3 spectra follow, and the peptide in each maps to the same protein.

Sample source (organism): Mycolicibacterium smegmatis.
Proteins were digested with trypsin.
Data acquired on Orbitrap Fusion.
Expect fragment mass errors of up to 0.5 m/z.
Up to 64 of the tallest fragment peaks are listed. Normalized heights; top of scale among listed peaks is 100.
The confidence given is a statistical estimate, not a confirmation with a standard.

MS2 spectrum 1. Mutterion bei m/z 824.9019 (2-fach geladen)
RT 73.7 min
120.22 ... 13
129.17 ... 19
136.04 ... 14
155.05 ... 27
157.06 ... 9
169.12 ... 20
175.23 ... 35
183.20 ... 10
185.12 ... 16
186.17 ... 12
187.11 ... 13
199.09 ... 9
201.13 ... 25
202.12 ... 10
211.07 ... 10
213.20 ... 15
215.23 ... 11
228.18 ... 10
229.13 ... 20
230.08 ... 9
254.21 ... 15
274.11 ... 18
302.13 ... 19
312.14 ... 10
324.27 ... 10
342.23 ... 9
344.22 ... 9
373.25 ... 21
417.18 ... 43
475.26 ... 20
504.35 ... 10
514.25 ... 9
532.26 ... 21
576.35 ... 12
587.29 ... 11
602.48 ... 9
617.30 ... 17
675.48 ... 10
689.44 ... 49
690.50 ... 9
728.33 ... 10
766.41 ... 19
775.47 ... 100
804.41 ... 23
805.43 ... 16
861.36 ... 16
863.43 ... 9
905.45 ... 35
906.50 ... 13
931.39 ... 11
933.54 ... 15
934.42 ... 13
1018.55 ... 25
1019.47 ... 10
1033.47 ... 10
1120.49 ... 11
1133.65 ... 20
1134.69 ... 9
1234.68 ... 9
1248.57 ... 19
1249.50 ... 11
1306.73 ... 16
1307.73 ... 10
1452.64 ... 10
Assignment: VPGFDDLTDITYHR [secure]
Annotated peaks: 775.47 y(13)(2+), 689.44 y(5), 175.23 y(1), 905.45 y(7), 1018.55 y(8), 804.41 y(6), 373.25 a(4), 1133.65 y(9), 169.12 a(2), 475.26 y(3), 1248.57 y(10), 254.21 b(3), 136.04 Imm-Y, 120.22 Imm-F, 906.50 y(7) M+1, 576.35 y(4), 1249.50 y(10) M+1, 1452.64 y(12), 312.14 y(2), 1019.47 y(8) M+1, 157.06 y(1)-H2O, 690.50 y(5) M+1, 1134.69 y(9) M+1

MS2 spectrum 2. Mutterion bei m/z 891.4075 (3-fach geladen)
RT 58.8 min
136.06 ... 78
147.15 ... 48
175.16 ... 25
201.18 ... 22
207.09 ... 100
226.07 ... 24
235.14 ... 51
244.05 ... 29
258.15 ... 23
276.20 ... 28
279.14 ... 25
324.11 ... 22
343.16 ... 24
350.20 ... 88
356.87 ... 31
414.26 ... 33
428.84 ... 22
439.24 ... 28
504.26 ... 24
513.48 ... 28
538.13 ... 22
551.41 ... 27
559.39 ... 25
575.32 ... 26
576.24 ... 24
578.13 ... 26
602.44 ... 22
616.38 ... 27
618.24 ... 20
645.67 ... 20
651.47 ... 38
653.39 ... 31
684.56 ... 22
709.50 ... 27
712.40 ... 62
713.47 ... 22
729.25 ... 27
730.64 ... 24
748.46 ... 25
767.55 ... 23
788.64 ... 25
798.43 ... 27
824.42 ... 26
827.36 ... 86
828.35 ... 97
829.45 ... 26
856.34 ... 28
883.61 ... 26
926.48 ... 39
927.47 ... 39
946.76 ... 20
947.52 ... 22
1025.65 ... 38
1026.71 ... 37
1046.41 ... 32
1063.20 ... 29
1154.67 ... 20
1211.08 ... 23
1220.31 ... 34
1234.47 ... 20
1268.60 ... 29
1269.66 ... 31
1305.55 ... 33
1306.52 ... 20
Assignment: AYDAQTMHQMGAVNEVVDHADLEK [secure]
Annotated peaks: 207.09 a(2), 350.20 b(3), 827.36 y(7), 136.06 Imm-Y, 712.40 y(6), 235.14 b(2), 147.15 y(1), 926.48 y(8), 1025.65 y(9), 414.26 y(7)(2+), 1305.55 b(12), 1046.41 b(9), 356.87 y(6)(2+), 653.39 b(12)(2+), 1268.60 y(11), 276.20 y(2), 513.48 y(9)(2+), 575.32 y(5), 824.42 b(15)(2+), 748.46 y(14)(2+), 504.26 y(4), 258.15 y(2)-H2O, 713.47 y(6) M+1, 684.56 y(12)(2+), 618.24 b(11)(2+), 1234.47 b(11), 1154.67 y(10), 1306.52 b(12) M+1, 946.76 y(17)(2+)

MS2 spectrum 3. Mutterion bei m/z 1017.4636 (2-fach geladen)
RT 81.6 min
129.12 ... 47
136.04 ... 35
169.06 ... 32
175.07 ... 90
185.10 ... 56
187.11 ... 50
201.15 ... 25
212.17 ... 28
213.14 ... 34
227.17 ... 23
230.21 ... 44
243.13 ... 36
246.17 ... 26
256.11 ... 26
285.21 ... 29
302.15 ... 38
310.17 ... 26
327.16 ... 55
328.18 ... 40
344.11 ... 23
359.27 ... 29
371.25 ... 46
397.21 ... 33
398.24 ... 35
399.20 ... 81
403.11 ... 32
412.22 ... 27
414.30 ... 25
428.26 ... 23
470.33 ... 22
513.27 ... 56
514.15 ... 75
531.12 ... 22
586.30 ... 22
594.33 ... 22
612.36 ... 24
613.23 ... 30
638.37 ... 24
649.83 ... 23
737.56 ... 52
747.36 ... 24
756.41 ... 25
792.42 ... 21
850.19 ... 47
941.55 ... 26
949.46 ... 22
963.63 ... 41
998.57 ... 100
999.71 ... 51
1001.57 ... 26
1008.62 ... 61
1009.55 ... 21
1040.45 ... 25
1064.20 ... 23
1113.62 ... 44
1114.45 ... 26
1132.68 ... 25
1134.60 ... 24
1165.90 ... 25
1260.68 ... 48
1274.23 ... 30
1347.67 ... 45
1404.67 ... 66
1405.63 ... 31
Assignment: QTDADVGSFDGGFGSAYLAR [secure]
Annotated peaks: 998.57 y(10), 175.07 y(1), 399.20 b(4)-NH3, 514.15 b(5)-NH3, 1404.67 y(14), 1008.62 prec-H2O(2+), 513.27 b(5)-H2O, 327.16 b(3)-H2O, 737.56 y(7), 999.71 y(10) M+1, 1260.68 y(12), 1347.67 y(13), 230.21 b(2), 1113.62 y(11), 136.04 Imm-Y, 398.24 b(4)-H2O, 213.14 b(2)-NH3, 1405.63 y(14) M+1, 613.23 b(6)-NH3, 359.27 y(3), 212.17 b(2)-H2O, 941.55 y(9), 1114.45 y(11) M+1, 246.17 y(2), 756.41 b(8)-H2O, 612.36 b(6)-H2O, 531.12 b(5)

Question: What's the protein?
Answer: 1,4-dihydroxy-2-naphthoyl-CoA synthase (menB, A0QRD3).

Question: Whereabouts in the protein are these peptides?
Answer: VPGFDDLTDITYHR (19-32), QTDADVGSFDGGFGSAYLAR (178-197), AYDAQTMHQMGAVNEVVDHADLEK (213-236).

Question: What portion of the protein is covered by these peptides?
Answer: 58/309 residues (19%).